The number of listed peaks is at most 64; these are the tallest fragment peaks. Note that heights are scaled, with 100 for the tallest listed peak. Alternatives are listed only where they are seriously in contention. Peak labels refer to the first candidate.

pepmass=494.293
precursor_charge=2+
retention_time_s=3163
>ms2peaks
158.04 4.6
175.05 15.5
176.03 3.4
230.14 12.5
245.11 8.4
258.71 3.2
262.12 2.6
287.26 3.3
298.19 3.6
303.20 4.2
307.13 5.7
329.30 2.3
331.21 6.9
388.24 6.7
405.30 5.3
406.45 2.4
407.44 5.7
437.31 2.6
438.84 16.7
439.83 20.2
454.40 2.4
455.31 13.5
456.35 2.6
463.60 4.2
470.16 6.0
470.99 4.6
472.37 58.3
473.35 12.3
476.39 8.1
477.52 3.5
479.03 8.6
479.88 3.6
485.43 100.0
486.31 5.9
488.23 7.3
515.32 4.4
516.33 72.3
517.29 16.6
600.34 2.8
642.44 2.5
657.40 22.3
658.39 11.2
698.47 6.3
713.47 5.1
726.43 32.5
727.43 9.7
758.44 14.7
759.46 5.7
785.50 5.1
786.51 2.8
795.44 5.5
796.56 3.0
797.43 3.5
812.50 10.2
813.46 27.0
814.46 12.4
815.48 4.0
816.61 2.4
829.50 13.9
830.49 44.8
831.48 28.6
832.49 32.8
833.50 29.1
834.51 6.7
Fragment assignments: 175.05 y(1) +R, 262.12 y(2) +S, 472.37 y(4) +PL, 600.34 y(5) +Q, 657.40 y(6) +G, 331.21 b(1) +[+229.1629]-T, 388.24 b(2) +G, 516.33 b(3) +Q, 726.43 b(5) +PL, 813.46 b(6) +S, 245.11 y(2)-NH3, 455.31 y(4)-NH3, 795.44 b(6)-H2O, 303.20 a(1), 488.23 a(3), 698.47 a(5), 785.50 a(6), 485.43 precursor-H2O++, 456.35 y(4)-NH3 isotope, 473.35 y(4) isotope, 517.29 b(3) isotope, 658.39 y(6) isotope, 727.43 b(5) isotope, 814.46 b(6) isotope
Best hit: [+229.1629]-TGQPLSR
Probability correct: 99%
Mods: a TMT 6/10/11-plex tag on the N-terminus
Chemical formula: C39[13C]4H75N12[15N]O13
Matched intensity: 57%
Cleavages seen: 5 of 6
Protein's organism: Synechococcus elongatus

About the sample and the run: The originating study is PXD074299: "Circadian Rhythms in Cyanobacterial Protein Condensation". Origin (species): Synechococcus elongatus PCC 7942 = FACHB-805. The study asks how the circadian clock controls glycogen metabolism in the cyanobacterium Synechococcus elongatus PCC 7942, focusing on rhythmic condensation of glycogen synthase GlgA. Cells collected at dawn and dusk were separated into insoluble pellet and soluble supernatant fractions, and their proteomes were compared by TMT-labelled quantitative proteomics. Pellet and supernatant proteins chloroform-methanol extracted, trypsin digested, TMT labelled and fractionated; nano C18 Reprosil column, 180 min ACN gradient, Orbitrap Fusion Lumos DDA top20 HCD. Recorded for this sample: strain: PCC 7942; time: dusk; extract: insoluble pellet fraction. Proteins were digested with trypsin. The spectra come from Orbitrap Fusion Lumos, and fragmentation was by CID. MS2 resolution: low (0.5 m/z tolerance).